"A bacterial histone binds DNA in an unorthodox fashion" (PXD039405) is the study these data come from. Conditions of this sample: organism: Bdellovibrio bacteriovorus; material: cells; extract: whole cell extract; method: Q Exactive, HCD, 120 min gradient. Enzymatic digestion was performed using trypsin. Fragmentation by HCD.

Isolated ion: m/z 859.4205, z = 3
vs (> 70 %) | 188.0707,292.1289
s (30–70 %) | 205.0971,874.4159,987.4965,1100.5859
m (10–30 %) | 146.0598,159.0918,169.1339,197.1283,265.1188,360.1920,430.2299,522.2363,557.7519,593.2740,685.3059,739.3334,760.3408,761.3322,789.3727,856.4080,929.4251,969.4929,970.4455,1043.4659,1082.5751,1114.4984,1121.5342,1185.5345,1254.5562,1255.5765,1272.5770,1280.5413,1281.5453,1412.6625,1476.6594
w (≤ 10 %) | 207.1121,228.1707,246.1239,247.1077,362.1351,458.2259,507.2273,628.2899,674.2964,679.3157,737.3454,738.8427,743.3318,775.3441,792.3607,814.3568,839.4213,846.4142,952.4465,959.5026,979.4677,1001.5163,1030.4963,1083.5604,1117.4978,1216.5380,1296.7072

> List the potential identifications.
VKDDSESLLLPVYM[Oxidation]GVEHNAASW (prob. 99%)

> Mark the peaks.
292.1289 = y2, 987.4965 = b9, 205.0971 = y1, 1100.5859 = b10, 874.4159 = b8, 169.1339 = internal-PV-CO, 197.1283 = internal-PV, 159.0918 = imm(W), 1082.5751 = b10-H2O, 970.4455 = y9, 761.3322 = b7, 1476.6594 = y13, 1412.6625 = y13-CH4SO, 1281.5453 = y11+i, 856.4080 = b8-H2O, 430.2299 = a4, 1280.5413 = y11, 685.3059 = y6, 969.4929 = b9-H2O, 360.1920 = internal-PVY, 1216.5380 = y11-CH4SO, 507.2273 = internal-PVYM[Oxidation], 1083.5604 = b10-NH3, 1296.7072 = b12, 959.5026 = a9, 458.2259 = b4, 674.2964 = b6, 228.1707 = b2, 814.3568 = y7

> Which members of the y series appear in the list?
y1, y2, y6, y7, y9, y11 and y13.

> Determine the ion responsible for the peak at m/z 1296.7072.
m/z 1296.7072 is due to b12, that is, the first 12 residues (VKDDSESLLLPV), charge 1+.

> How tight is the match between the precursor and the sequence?
Since the calculated m/z is 859.4161, the error works out to +5.1 ppm.